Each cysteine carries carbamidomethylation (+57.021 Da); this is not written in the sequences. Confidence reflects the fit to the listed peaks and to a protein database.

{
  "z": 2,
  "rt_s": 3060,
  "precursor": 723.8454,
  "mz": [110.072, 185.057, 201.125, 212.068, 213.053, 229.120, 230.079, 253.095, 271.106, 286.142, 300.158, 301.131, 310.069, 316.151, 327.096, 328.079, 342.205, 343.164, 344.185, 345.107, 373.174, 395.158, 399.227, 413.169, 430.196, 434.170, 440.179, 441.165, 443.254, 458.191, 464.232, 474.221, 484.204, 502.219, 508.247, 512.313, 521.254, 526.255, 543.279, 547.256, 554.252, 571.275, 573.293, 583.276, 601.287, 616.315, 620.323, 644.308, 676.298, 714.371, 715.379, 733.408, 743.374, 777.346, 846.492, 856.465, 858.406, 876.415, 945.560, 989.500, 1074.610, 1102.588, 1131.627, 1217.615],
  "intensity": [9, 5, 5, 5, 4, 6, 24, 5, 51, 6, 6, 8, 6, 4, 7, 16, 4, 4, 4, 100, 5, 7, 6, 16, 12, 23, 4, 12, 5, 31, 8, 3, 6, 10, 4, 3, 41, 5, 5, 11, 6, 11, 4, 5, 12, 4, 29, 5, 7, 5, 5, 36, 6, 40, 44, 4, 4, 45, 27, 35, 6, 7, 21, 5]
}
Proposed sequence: DNDLLVTELYHD 99%
PTMs: none
Formula: C63H95N15O24
Calculated mass: 1445.6674 Da
Mass error: +6.1 ppm
Cleavages seen: 9 of 11
Protein: BTB/POZ domain-containing protein KCTD3 (KCTD3, Q9Y597)
Organism: Homo sapiens
Measured neutral mass: 1445.676 Da
Order not fixed by the main ion series: D1-N2, H11-D12
Annotated peaks: y2 at 271.106; y3 at 434.170; y4 at 547.256; y5 at 676.298; y6 at 777.346; y7 at 876.415; y8 at 989.500; y9 at 1102.588; y10 at 1217.615; b2 at 230.079; b3 at 345.107; b4 at 458.191; b5 at 571.275; y2-H2O at 253.095; y7-H2O at 858.406; b2-H2O at 212.068; b2-NH3 at 213.053; b3-H2O at 327.096; b3-NH3 at 328.079; b4-H2O at 440.179; b4-NH3 at 441.165; b5-NH3 at 554.252; a4 at 430.196; a5 at 543.279; internal VT at 201.125; internal DL at 229.120; internal YH at 301.131; internal DLL at 342.205; internal NDL at 343.164; internal TEL at 344.185; internal LVTE at 443.254; imm(H) at 110.072

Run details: The sample was prepared from Homo sapiens. Fragmentation type: HCD.